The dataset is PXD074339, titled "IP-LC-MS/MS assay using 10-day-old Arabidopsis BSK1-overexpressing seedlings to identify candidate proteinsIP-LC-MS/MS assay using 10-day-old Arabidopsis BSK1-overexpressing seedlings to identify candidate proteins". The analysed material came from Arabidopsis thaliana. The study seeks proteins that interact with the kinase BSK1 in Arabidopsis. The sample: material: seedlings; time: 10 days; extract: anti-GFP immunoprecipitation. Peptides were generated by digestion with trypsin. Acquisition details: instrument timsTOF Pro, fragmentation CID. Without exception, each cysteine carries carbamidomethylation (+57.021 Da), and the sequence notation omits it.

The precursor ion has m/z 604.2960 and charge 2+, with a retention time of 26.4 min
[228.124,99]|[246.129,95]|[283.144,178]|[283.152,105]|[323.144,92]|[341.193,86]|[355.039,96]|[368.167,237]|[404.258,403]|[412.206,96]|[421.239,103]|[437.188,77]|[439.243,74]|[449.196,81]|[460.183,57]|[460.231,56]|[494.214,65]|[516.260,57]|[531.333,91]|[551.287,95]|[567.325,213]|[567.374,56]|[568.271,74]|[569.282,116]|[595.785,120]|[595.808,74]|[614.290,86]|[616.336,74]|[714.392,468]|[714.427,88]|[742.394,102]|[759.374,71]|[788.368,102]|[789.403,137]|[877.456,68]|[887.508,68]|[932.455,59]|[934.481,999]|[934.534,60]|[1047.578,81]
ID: CLGYFYKEK (0.99)
Explained intensity: 54% | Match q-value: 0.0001 | Observed mass: 1206.577 Da | Residues the ladder does not order: E8-K9
Labelled peaks:
246.129  a2
368.167  internal-GYF
404.258  y3
439.243  internal-FYK
494.214  b4
567.325  y4
595.785  prec-NH3++
714.392  y5
877.456  y6
932.455  b7
934.481  y7
1047.578  y8